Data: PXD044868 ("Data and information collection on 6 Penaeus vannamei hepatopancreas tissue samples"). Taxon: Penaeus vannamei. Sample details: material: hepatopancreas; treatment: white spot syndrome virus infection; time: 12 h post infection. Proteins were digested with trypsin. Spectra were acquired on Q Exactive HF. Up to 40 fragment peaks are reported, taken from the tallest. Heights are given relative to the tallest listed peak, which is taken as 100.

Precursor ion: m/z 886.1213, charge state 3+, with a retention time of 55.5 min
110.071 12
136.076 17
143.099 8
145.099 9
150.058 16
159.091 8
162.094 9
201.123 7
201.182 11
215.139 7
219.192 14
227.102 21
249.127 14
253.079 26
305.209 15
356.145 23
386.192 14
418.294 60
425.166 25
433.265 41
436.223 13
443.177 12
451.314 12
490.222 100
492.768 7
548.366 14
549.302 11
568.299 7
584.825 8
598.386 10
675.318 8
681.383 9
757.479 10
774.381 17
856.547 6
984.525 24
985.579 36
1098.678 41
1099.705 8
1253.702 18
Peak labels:
150.058  y1
249.127  y2
433.265  b1
774.381  b4
984.525  b6
110.071  imm H
136.076  imm Y
305.209  cleaved tag
ID: (+304.21)-QPEDPLLAAYEIDSPDHVIVM 90%
Modifications: an iTRAQ 8-plex tag on the N-terminus | Chemical formula: C112[13C]7H186N27[15N]O38S | Monoisotopic mass: 2655.3409 Da | Mass error: +0.5 ppm | Matched intensity: 21% | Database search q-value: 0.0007 | Cleavage: one end was not made by the enzyme | Residues whose order the peaks leave open: P2-D4, P5-L6, L7-I19